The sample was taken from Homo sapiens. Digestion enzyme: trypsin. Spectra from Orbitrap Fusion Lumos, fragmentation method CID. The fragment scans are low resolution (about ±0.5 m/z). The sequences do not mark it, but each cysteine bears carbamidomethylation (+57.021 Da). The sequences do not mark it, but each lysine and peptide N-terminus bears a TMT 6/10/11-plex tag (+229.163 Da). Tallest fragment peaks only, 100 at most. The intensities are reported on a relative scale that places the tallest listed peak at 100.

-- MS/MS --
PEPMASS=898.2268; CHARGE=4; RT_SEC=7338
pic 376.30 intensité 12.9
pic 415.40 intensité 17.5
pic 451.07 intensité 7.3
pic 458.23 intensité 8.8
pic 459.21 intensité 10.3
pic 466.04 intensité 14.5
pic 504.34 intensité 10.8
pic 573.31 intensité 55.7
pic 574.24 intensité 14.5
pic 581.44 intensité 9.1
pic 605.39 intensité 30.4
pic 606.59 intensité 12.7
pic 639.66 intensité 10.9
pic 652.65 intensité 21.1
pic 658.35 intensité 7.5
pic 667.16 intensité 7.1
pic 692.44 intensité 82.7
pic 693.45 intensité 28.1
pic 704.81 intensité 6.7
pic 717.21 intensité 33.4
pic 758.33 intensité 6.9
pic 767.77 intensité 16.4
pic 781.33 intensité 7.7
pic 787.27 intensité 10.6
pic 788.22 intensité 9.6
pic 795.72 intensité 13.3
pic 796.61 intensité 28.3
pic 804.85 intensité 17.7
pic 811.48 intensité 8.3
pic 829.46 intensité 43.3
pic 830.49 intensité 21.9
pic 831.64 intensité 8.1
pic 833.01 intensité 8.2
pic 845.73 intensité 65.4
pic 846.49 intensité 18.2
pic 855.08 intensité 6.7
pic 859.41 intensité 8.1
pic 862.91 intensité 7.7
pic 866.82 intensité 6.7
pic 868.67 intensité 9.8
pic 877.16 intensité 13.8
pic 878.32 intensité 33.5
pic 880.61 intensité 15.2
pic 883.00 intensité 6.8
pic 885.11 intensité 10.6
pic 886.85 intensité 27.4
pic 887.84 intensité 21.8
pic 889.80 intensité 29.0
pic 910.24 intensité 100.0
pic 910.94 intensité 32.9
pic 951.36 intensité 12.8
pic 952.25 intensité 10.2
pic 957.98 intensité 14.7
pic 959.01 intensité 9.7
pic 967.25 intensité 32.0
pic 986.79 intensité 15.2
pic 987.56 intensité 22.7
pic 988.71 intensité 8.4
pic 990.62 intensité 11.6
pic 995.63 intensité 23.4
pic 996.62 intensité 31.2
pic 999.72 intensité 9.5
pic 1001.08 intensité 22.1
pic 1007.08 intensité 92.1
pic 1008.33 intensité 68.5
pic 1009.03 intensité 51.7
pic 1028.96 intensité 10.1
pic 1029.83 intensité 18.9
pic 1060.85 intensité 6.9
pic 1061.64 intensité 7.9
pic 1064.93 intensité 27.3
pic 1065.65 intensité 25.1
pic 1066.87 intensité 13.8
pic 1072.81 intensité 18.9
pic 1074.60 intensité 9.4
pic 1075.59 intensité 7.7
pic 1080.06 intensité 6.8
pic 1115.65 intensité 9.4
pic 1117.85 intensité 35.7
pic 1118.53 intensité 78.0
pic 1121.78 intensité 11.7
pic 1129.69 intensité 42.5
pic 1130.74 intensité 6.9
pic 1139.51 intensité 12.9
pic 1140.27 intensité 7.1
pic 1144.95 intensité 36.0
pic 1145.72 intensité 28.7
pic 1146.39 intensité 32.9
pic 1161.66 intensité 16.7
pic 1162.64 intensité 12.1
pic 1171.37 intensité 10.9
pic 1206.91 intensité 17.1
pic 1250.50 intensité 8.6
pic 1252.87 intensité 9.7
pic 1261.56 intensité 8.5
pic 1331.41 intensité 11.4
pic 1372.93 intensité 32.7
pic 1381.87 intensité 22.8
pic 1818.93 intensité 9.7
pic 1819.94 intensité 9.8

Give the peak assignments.
376.30 -> y1 | 504.34 -> y2 | 605.39 -> y3 | 692.44 -> y4 | 829.46 -> y5 | 415.40 -> y5^2 | 451.07 -> y6^2 | 987.56 -> y7 | 1074.60 -> y8 | 1161.66 -> y9 | 581.44 -> y9^2 | 886.85 -> y15^2 | 951.36 -> y16^2 | 1028.96 -> y18^2 | 1080.06 -> y19^2 | 855.08 -> y22^3 | 458.23 -> b2 | 573.31 -> b3 | 466.04 -> b4^2 | 652.65 -> b7^2 | 717.21 -> b8^2 | 845.73 -> b11^2 | 1818.93 -> b12 | 910.24 -> b12^2 | 1008.33 -> b14^2 | 1064.93 -> b15^2 | 967.25 -> b23^3 | 811.48 -> y5-H2O | 574.24 -> b3 13C | 606.59 -> y3 13C | 693.45 -> y4 13C | 830.49 -> y5 13C | 988.71 -> y7 13C | 1075.59 -> y8 13C | 1162.64 -> y9 13C | 1819.94 -> b12 13C

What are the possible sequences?
VEDKPFEETGVEPVLETASSSAHSTQK
Estimated confidence: 99%
Other candidates: none

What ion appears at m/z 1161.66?
The peak at m/z 1161.66 is y9: the last 9 residues (SSSAHSTQK), charge 1+.

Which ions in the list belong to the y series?
y1, y2, y3, y4, y5, y6, y7, y8, y9, y15, y16, y18, y19 and y22.

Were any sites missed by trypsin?
It has none.